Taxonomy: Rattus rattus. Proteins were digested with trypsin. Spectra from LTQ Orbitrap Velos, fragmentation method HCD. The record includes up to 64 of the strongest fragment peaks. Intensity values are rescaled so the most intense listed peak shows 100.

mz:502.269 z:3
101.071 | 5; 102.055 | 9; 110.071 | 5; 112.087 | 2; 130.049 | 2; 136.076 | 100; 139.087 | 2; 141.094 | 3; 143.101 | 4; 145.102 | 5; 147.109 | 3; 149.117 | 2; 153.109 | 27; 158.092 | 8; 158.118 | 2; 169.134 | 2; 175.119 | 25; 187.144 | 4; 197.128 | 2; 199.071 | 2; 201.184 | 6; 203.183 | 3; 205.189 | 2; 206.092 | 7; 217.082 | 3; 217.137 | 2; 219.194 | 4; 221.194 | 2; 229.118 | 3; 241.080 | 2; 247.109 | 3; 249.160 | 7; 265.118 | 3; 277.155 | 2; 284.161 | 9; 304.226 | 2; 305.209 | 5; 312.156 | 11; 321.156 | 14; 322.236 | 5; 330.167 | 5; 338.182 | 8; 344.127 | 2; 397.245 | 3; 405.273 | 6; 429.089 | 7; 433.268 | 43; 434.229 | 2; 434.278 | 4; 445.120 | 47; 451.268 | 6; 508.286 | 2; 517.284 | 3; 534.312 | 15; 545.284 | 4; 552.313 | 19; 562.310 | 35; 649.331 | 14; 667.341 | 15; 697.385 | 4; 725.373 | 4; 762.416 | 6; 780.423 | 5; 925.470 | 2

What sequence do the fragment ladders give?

Given a precursor m/z of 502.269 and a charge of 3+, the neutral mass equals 1503.785 Da.

y series, C-terminal residue first, counted from water plus a proton (19.018):
y1 175.119: +156.101 = R
y2 338.182: +163.063 = Y
y3 451.268: +113.086 = L/I
y4 552.313: +101.045 = T
y5 667.341: +115.028 = D
y6 780.423: +113.082 = L/I
MH+ minus the last y ion: 724.37 = a gap that this step does not resolve

With a proton (1.007) as the starting point, the b ladder from the N-terminus reads:
b1 433.268: +432.261 = Q with the terminal +304.21
b2 562.310: +129.042 = E
b3 725.373: +163.063 = Y

The match is [+304.2054]-QEYLDTLYR (calculated mass 1503.788 Da). The steps do not tell L from I, so the letters chosen there are not shown by the ladders.

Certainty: almost certain
Assigned peaks:
ion	m/z
imm(Y)	136.076
b1	433.268
b2	562.310
y1	175.119
y4	552.313
y5	667.341
a2	534.312
y5-H2O	649.331
y2-NH3	321.156
internal LDT-H2O	312.156
imm(E)	102.055
y1-NH3	158.092
y2	338.182
internal YL-CO	249.160
y6-H2O	762.416
y3	451.268
a1	405.273
y6	780.423
intact tag	305.209
imm(Q)	101.071
internal LDT	330.167
b2-NH3	545.284
b1 isotope	434.278
a3	697.385
b3	725.373
internal DT	217.082
internal LD	229.118
internal YL	277.155
internal DT-H2O	199.071
y7-H2O	925.470
imm(R-NH3)	112.087